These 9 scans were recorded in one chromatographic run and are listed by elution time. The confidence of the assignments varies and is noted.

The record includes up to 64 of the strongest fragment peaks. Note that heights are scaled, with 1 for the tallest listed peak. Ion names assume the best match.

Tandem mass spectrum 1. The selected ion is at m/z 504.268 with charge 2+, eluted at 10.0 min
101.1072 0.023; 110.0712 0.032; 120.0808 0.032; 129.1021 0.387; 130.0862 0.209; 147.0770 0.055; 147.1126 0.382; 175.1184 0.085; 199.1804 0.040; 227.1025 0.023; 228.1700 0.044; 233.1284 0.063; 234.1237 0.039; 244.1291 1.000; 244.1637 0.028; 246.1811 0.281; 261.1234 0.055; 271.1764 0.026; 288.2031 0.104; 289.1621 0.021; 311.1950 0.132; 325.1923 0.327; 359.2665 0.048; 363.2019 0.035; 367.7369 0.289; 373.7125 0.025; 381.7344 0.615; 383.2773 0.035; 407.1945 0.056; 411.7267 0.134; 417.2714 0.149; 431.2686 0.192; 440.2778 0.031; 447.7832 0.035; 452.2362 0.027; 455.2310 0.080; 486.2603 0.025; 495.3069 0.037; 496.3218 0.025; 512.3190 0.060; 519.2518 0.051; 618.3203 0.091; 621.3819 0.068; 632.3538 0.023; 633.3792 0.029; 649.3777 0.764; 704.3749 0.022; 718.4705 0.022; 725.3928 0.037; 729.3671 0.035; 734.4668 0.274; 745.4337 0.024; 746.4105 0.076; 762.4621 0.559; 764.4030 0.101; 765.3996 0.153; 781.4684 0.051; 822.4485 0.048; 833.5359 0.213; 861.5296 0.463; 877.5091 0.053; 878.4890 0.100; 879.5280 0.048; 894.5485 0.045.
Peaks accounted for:
  175.1184 y1 +R
  289.1621 y2 +N
  519.2518 y4 +TE
  618.3203 y5 +V
  746.4105 y6 +K
  373.7125 y6 2+
  234.1237 a2
  101.1072 immonium K
  120.0808 immonium F
Best hit: NFKVTENR
Chance of being right: 65%
Close rivals: n/a

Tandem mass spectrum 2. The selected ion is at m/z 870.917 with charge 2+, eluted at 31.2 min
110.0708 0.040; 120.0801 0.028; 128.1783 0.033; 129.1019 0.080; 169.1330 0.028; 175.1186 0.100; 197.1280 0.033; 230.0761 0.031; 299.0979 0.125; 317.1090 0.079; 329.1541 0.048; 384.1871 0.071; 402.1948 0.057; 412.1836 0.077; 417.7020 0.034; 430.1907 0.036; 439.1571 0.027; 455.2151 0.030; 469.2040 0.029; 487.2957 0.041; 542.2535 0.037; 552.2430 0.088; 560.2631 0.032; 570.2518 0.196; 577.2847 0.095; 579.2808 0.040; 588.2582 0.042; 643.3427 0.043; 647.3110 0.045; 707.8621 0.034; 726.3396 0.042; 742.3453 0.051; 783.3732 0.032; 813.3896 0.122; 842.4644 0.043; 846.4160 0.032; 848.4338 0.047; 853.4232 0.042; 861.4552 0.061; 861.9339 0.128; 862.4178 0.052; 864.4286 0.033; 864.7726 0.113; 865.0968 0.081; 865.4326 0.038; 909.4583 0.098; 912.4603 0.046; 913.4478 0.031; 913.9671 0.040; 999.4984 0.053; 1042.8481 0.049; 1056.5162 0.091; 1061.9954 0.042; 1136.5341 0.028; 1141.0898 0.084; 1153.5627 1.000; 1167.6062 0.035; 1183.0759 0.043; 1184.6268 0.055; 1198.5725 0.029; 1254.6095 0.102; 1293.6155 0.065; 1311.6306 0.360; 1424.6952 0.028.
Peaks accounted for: no assignments
Best hit: no confident match

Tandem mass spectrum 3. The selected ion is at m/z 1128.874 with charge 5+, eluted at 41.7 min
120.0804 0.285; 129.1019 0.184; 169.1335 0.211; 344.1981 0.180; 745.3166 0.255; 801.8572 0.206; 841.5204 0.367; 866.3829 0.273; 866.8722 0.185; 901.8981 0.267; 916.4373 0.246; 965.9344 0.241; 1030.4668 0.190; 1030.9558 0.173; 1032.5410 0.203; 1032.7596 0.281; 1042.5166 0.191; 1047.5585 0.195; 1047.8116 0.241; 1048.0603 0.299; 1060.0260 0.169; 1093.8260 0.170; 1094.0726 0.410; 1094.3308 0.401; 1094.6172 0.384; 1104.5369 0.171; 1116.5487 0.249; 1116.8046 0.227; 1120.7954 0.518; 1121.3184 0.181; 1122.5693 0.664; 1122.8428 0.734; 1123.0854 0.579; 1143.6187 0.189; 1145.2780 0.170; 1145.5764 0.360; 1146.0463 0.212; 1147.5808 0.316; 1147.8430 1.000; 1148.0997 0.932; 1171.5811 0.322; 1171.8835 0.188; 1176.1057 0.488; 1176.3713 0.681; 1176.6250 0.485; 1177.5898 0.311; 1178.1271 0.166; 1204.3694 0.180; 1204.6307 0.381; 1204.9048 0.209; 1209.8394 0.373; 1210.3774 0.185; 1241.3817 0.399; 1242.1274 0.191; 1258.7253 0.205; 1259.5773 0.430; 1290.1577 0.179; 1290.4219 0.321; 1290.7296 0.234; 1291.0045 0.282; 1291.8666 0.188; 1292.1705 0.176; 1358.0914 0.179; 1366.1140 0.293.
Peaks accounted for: no assignments
Best hit: no confident match

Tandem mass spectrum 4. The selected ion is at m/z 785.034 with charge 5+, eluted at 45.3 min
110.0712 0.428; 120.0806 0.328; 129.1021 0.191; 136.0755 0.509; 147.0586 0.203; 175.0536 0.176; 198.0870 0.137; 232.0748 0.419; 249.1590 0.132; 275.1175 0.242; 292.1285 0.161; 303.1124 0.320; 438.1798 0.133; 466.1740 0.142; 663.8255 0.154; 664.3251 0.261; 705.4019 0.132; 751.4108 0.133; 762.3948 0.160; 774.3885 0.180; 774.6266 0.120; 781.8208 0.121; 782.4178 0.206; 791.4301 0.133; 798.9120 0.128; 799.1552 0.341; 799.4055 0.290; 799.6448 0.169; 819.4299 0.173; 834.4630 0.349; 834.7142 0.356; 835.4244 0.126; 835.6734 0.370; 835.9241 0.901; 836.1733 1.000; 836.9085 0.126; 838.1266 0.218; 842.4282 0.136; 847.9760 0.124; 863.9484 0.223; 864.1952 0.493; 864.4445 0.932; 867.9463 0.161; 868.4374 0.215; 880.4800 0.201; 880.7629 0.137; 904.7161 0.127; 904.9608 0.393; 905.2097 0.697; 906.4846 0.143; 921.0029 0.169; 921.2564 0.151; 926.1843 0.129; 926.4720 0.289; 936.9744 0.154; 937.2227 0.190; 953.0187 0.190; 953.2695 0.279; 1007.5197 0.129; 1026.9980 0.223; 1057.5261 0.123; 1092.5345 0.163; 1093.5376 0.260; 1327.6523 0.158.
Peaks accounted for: no assignments
Best hit: unidentified

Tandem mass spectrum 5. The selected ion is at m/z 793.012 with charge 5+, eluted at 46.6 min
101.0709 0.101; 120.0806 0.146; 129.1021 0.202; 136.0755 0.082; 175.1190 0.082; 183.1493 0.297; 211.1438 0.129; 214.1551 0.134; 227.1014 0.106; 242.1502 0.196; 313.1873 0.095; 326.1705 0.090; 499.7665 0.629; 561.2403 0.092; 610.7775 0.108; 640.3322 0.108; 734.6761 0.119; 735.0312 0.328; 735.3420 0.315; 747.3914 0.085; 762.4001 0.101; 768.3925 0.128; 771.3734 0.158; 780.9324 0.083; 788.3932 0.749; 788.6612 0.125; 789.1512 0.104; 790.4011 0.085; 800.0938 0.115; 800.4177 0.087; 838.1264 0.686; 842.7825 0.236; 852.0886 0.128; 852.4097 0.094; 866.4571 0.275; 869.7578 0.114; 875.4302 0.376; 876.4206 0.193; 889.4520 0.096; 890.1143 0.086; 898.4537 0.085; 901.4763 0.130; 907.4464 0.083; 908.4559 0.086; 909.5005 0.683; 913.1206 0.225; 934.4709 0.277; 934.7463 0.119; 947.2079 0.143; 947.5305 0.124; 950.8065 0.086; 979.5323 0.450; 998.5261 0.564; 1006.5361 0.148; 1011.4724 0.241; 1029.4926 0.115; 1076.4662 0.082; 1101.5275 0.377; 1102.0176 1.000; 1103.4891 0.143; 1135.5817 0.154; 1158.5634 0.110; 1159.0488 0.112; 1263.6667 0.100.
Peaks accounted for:
  175.1190 y1 +R
  788.3932 y7
  901.4763 y8 +I
  998.5261 y9 +P
  499.7665 y9 2+
  947.5305 y27 3+
  561.2403 b5
  610.7775 b11 2+
  875.4302 b25 3+
  913.1206 b26 3+ +I
  950.8065 b27 3+ +L
  771.3734 y7-NH3
  242.1502 int. LGA
  101.0709 immonium Q
  120.0806 immonium F
Best hit: MDRTGANFNNVLDDIHNKLGANAAAILIPIGAEDQLR
Chance of being right: 90%
Close rivals: n/a
Monoisotopic mass: 3960.0276 Da; Matched intensity: 29%; Backbone bonds with an ion: 10 of 36; Protein: Elongation factor G (fusA, B2UMU2); Order taken from the database: M1-G5, A6-N10, L12-A25, G31-L36

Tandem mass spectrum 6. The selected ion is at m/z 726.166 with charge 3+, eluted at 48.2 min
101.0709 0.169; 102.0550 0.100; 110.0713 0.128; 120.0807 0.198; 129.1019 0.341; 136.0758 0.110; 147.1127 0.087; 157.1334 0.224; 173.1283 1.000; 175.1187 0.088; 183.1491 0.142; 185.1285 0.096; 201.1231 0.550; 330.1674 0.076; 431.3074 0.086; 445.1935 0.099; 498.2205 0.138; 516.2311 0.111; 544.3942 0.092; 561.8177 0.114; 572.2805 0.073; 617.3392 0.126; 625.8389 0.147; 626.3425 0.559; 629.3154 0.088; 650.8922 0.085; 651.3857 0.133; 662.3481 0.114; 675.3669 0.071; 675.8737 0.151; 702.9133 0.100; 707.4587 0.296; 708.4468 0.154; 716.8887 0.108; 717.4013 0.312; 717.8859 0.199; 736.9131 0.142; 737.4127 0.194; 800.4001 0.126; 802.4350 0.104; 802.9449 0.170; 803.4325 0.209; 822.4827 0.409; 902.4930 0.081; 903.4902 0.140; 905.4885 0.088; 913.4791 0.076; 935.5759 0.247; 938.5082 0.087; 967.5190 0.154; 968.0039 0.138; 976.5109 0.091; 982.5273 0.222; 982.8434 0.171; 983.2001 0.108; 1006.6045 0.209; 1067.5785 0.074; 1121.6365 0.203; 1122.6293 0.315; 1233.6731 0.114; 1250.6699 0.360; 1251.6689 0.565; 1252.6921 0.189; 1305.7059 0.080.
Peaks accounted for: no assignments
Best hit: unknown

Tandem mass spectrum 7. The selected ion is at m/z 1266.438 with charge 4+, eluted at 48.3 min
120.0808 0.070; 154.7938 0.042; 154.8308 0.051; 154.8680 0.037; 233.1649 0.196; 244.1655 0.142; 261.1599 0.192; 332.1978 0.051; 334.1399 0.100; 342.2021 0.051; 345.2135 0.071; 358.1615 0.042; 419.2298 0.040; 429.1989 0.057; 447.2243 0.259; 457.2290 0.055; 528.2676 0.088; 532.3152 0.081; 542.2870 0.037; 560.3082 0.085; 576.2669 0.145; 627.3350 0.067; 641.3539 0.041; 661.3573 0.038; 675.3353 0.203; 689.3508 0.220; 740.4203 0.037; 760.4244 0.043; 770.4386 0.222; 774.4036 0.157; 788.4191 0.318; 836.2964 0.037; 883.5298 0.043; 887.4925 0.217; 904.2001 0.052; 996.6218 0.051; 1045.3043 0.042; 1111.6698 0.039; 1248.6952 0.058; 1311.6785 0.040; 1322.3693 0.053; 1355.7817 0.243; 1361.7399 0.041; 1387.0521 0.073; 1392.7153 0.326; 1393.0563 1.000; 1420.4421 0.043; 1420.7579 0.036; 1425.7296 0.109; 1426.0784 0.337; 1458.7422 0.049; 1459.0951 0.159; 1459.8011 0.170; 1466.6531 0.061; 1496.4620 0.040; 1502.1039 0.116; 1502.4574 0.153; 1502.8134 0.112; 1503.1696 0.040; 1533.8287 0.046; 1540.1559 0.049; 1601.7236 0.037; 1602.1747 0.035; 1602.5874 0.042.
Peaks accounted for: no assignments
Best hit: no reliable match

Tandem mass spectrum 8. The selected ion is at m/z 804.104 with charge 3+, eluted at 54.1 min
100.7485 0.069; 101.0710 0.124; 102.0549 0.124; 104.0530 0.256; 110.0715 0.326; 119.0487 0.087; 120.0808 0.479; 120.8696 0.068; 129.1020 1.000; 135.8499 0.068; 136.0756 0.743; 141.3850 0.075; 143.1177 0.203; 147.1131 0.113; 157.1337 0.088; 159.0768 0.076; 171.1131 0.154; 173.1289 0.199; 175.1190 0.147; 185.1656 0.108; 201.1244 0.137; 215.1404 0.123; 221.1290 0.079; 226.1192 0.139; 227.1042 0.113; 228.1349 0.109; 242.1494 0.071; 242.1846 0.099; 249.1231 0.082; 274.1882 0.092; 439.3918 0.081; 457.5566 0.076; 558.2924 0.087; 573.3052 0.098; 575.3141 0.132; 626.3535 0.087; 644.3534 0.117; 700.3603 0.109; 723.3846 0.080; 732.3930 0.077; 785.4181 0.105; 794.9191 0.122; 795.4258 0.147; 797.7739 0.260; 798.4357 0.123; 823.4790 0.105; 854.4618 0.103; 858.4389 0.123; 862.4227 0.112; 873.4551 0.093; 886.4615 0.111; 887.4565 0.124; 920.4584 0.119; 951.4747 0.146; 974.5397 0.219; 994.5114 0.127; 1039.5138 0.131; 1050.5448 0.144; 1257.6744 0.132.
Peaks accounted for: no assignments
Best hit: unassigned

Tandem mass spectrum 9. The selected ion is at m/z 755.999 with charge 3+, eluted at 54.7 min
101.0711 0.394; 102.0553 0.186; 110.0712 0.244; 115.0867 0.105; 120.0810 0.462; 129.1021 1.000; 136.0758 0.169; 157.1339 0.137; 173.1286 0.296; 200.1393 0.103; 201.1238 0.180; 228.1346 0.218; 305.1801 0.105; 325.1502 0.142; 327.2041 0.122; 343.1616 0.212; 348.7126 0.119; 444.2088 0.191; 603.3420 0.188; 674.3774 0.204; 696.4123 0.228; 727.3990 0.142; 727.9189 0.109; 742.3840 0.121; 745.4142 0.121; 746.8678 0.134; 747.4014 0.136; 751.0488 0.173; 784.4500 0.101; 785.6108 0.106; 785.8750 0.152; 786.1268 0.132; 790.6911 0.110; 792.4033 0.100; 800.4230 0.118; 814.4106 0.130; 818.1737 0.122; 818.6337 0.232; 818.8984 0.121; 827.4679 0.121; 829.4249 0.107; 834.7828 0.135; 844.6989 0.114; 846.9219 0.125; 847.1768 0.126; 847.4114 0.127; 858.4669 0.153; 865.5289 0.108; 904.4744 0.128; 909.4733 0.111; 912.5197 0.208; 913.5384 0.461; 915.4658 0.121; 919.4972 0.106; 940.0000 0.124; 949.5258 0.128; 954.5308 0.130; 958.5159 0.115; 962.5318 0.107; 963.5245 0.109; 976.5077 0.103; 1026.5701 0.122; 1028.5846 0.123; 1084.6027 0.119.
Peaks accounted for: no assignments
Best hit: none found

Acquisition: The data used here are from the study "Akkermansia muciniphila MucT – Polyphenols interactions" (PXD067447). Species: Akkermansia muciniphila ATCC BAA-835. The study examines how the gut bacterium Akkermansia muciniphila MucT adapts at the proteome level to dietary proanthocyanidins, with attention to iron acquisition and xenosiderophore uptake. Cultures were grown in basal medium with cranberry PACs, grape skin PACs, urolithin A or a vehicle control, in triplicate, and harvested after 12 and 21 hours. Recorded for this sample: strain: MucT (ATCC BAA-835); material: cells; medium: basal medium; treatment: vehicle control; time: 12 h. Peptides were generated by digestion with trypsin. Tandem mass spectra were obtained on Orbitrap Exploris 480 by means of HCD fragmentation.